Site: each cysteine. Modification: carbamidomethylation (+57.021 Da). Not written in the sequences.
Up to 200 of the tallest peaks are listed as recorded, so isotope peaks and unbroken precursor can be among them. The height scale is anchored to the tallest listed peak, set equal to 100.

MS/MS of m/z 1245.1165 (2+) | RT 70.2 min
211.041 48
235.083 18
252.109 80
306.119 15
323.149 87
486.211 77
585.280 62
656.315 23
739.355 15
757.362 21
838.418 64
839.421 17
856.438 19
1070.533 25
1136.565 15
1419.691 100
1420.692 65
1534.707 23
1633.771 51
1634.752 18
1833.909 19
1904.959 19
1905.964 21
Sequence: NHAYVATVVDPADYADVVAELEK - 90%
Modified residues: none; Monoisotopic mass: 2488.2122 Da; Precursor error: +2.5 ppm; Matched intensity: 93%; Neutral mass: 2488.218 Da; Order not shown by the fragments: N1-H2, P11-D13, Y14-K23
What each peak is: {"1136.57": "y10", "1419.69": "y13", "1534.71": "y14", "1633.77": "y15", "1833.91": "y17", "1904.96": "y18", "252.11": "b2", "323.15": "b3", "486.21": "b4", "585.28": "b5", "656.32": "b6", "757.36": "b7", "856.44": "b8", "1070.53": "b10", "235.08": "b2-NH3", "306.12": "b3-NH3", "739.36": "b7-H2O", "838.42": "b8-H2O", "839.42": "b8-H2O isotope", "1420.69": "y13 isotope", "1905.96": "y18 isotope"}

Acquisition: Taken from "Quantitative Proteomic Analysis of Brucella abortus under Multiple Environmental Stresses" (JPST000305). The specimen is from Brucella abortus. Peptides were generated by digestion with trypsin. Run on Q Exactive.